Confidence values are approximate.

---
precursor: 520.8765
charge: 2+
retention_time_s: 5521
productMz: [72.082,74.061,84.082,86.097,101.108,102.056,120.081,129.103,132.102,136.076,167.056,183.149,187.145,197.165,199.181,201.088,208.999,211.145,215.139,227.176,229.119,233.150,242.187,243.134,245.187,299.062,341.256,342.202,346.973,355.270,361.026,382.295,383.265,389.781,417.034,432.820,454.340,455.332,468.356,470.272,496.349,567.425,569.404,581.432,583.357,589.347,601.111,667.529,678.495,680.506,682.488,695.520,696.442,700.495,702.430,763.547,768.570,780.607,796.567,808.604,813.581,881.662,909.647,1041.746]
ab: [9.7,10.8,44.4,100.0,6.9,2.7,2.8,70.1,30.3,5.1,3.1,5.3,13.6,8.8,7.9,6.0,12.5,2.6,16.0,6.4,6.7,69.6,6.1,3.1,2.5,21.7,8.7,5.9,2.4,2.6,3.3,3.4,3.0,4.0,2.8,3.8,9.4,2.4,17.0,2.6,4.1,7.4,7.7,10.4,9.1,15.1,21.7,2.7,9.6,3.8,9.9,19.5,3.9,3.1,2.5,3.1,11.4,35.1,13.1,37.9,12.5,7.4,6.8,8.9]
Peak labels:
immonium V 72.082
immonium T 74.061
immonium K-NH3 84.082
immonium L/I 86.097
a(1) 101.108
y(1) 132.102
int. IL-CO 199.181
b(2)-NH3 211.145
y(2)-H2O 215.139
int. IL 227.176
y(2) 233.150
int. IK 242.187
b(3) 341.256
int. IKI 355.270
int. VIKI 454.340
b(8)++ 455.332
int. IKIL 468.356
a(6) 667.529
b(6)-NH3 678.495
y(6)-H2O 682.488
b(6) 695.520
y(6) 700.495
a(7) 780.607
b(7) 808.604
y(7) 813.581
a(8) 881.662
b(8) 909.647
Proposed peptide: KVIKILITI
Est. probability: 0.98
Alternative assignments: none in contention
PTMs: none; Chemical formula: C51H97N11O11; Theoretical neutral mass: 1039.7369 Da; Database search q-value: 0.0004; From protein: Plectin (PLEC, Q15149); Residues: 3420-3428; Species: Homo sapiens

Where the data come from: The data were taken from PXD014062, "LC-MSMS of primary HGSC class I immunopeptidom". Species of origin: Homo sapiens. These peptides were analyzed without prior protease digestion. Spectra were acquired on Q Exactive HF.